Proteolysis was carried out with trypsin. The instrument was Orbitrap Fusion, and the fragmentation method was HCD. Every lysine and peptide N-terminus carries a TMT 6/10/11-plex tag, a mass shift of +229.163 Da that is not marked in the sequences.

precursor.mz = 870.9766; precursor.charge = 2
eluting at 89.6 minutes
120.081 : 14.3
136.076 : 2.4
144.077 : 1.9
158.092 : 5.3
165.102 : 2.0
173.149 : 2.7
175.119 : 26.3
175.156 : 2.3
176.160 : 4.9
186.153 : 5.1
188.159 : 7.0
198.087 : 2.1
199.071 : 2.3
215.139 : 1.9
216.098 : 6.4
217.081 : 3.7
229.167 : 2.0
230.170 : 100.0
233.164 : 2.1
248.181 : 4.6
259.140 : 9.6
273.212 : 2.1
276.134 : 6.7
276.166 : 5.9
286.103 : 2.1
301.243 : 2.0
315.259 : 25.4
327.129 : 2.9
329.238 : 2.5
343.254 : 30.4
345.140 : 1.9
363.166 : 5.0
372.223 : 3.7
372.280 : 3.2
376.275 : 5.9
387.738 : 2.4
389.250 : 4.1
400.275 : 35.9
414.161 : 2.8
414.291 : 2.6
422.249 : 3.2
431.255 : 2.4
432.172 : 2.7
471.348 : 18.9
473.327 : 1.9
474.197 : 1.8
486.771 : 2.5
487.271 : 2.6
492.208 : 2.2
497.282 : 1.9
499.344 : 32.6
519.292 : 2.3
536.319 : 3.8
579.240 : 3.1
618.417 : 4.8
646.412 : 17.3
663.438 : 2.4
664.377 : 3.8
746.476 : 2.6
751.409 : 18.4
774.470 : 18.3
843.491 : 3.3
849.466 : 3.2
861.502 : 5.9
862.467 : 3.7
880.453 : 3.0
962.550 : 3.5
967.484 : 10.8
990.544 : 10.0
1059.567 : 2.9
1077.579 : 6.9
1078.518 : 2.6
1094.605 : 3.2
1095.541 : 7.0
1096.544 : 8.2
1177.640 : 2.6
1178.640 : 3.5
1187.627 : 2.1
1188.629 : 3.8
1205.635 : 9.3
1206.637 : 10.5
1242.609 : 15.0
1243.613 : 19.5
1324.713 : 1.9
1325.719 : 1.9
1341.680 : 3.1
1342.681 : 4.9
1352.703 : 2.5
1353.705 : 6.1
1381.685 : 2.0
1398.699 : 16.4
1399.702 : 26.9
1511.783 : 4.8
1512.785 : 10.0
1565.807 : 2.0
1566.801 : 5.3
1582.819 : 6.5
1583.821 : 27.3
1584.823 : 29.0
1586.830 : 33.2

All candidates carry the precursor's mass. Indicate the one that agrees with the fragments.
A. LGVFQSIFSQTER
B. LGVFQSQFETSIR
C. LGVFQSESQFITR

C, that is, LGVFQSESQFITR. Compare the matched b and y ions: 13 for A, 13 for B and 22 for C.

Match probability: 99%
Ion assignments:
120.081  F immonium
158.092  y1-NH3
175.119  y1
198.087  int(QS-H2O)
199.071  int(SE-H2O)
215.139  int(IT)
216.098  int(QS)
217.081  int(SE)
230.170  intact tag
259.140  y2-NH3
276.134  int(FQ)
276.166  y2
315.259  a1
327.129  int(QSE-H2O)
343.254  b1
345.140  int(QSE)
363.166  int(FQS)
372.223  y3-NH3
372.280  a2
389.250  y3
400.275  b2
432.172  int(QSES)
471.348  a3
492.208  int(FQSE)
499.344  b3
519.292  y4-NH3
536.319  y4
618.417  a4
646.412  b4
664.377  y5
746.476  a5
751.409  y6
774.470  b5
843.491  b6-H2O
861.502  b6
862.467  precursor-NH3 2+
880.453  y7
962.550  a7
967.484  y8
990.544  b7
1059.567  b8-H2O
1077.579  b8
1078.518  y9-NH3
1095.541  y9
1096.544  y9 13C
1177.640  a9
1178.640  a9 13C
1187.627  b9-H2O
1205.635  b9
1206.637  b9 13C
1242.609  y10
1243.613  y10 13C
1324.713  a10
1325.719  a10 13C
1341.680  y11
1342.681  y11 13C
1352.703  b10
1398.699  y12
1399.702  y12 13C